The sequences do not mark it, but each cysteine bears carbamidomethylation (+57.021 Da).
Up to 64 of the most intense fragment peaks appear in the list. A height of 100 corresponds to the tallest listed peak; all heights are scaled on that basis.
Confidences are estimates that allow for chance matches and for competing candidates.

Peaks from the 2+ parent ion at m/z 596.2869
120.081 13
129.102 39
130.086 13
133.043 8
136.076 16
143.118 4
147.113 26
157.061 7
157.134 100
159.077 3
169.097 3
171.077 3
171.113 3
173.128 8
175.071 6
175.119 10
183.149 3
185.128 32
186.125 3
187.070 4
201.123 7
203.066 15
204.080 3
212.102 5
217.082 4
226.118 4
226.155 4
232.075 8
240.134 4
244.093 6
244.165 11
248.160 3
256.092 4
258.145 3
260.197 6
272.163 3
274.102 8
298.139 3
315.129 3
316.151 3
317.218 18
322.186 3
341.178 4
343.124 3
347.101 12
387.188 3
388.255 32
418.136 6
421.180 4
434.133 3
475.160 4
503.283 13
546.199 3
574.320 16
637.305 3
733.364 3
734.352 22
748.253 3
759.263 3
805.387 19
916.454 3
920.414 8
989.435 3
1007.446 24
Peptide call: ALSDACADAGLK 99%
Modified residues: only the fixed ones | Elemental formula: C48H82N14O19S | Explained intensity: 81% | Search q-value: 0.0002 | Source protein: Threonine--tRNA ligase (thrS, Q73NR2) | Position in protein: 384-395 | Taxon: Treponema denticola | Precursor neutral mass: 1190.559 Da | Order taken from the database: A1-L2
Explained peaks: 129.102 y1-H2O, 130.086 y1-NH3, 133.043 imm(C(cam)), 143.118 int. GL-CO, 147.113 y1, 157.134 a2, 159.077 int. DA-CO, 171.113 int. GL, 173.128 int. LS-CO, 175.071 int. SD-CO, 185.128 b2, 187.070 int. DA, 201.123 int. LS, 203.066 int. SD, 204.080 int. AC-CO, 232.075 int. AC, 244.093 int. DAG, 244.165 a3, 256.092 int. SDA-H2O, 260.197 y2, 272.163 b3, 274.102 int. SDA, 298.139 int. LSD-H2O, 315.129 int. ADAG, 316.151 int. LSD, 317.218 y3, 347.101 int. DAC, 387.188 b4, 388.255 y4, 418.136 int. DACA, 434.133 int. SDAC, 503.283 y5, 574.320 y6, 734.352 y7, 805.387 y8, 920.414 y9, 989.435 y10-H2O, 1007.446 y10

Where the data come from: Species sampled: Treponema denticola ATCC 35405. Conditions of this sample: strain: ATCC 35405. The protein sample was treated with trypsin for digestion. Measurements were performed with Q Exactive as the instrument.